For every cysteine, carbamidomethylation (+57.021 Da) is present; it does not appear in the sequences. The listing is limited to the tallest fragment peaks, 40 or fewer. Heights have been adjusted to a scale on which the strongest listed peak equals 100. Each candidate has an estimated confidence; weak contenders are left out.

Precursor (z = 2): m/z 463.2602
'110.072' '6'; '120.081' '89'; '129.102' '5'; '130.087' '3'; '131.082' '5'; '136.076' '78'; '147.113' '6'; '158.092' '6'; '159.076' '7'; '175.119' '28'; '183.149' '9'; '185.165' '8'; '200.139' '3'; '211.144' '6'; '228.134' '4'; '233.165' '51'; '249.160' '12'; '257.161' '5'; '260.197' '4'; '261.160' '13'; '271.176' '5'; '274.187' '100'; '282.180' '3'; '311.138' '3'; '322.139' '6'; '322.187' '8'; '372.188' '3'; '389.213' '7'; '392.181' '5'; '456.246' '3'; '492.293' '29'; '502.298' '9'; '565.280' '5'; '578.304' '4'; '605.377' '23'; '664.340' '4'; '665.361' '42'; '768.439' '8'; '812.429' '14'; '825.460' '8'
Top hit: LFYIDVR, secure, 99%
Mods: none; Molecular formula: C45H68N10O11; Matched intensity: 71%; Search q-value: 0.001; Measured neutral mass: 924.506 Da; Residues whose order the peaks leave open: none
Assigned peaks: F immonium = 120.081, Y immonium = 136.076, y1-NH3 = 158.092, y1 = 175.119, a2 = 233.165, y2-NH3 = 257.161, b2 = 261.160, y2 = 274.187, internal-FY = 311.138, y3-NH3 = 372.188, y3 = 389.213, internal-YID = 392.181, y4 = 502.298, y5 = 665.361, y6 = 812.429

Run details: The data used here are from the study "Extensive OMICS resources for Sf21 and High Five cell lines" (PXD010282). The study's record names Spodoptera frugiperda and Trichoplusia ni. Recorded for this sample: strain: Sf21; material: cells; extract: tryptic peptides, high pH reversed-phase prefractionated; method: MaxQuant Andromeda peak list, HCD FTMS. enzyme=trypsin. Fragment peaks have been charge-reduced to 1+ wherever their charge could be determined.